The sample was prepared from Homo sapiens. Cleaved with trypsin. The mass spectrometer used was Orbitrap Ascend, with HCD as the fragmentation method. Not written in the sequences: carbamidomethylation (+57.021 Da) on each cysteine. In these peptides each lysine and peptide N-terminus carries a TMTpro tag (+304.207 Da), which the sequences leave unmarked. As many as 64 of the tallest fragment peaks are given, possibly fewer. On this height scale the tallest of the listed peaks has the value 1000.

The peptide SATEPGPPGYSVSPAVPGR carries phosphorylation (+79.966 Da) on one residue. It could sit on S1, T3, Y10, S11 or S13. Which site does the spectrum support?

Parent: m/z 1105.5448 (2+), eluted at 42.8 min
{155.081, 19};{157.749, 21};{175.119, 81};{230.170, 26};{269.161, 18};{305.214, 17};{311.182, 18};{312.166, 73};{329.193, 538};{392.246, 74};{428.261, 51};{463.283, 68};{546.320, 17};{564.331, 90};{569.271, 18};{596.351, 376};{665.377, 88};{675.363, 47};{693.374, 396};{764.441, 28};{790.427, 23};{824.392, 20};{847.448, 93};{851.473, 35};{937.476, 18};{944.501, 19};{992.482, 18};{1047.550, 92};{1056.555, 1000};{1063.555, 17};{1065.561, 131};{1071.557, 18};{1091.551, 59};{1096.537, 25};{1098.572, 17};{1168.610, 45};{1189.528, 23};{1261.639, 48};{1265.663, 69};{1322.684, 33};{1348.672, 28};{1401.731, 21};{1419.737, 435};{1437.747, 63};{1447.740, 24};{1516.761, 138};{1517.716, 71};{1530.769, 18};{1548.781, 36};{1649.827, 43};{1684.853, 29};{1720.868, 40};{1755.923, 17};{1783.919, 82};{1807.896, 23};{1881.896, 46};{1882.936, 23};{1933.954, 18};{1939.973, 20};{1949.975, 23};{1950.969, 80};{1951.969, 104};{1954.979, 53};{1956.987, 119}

The modified residue is S13: SATEPGPPGYSVS(+79.97)PAVPGR. Fits S13, not S11: b11 at 1348.672 and b12 at 1447.740. The assignment to S13 agrees with b10 at 1261.639, b11 at 1348.672 and b12 at 1447.740, while the assignment to Y10 does not. Judged by b3 at 564.331, b4 at 693.374 and b6 at 847.448, the fit is to S13 and not to T3.

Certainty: firm
Peaks accounted for: {"precursor-H3PO4²⁺": 1056.56, "y3": 329.19, "y15-H3PO4": 1419.74, "b4": 693.37, "y6": 596.35, "b13-H3PO4": 1516.76, "b6": 847.45, "b3": 564.33, "y7-H3PO4": 665.38, "b16-H3PO4": 1783.92, "y1": 175.12, "b1": 392.25, "y3-NH3": 312.17, "y15": 1517.72, "y13-H3PO4": 1265.66, "b2": 463.28, "y4": 428.26, "b10": 1261.64, "b4-H2O": 675.36, "b16": 1881.90, "y12-H3PO4": 1168.61, "y17-H3PO4": 1649.83, "y18-H3PO4": 1720.87, "y16-H3PO4": 1548.78, "y9-H3PO4": 851.47, "y14-H3PO4": 1322.68, "b15-H3PO4": 1684.85, "y8-H3PO4": 764.44, "b11": 1348.67, "precursor-H2O²⁺": 1096.54, "b12": 1447.74, "b5": 790.43, "int(PG)": 155.08, "b7": 944.50, "y3-H2O": 311.18, "int(PGPPGY)": 569.27, "y11-H3PO4": 1071.56, "intact tag": 305.21, "b9": 1098.57, "b3-H2O": 546.32}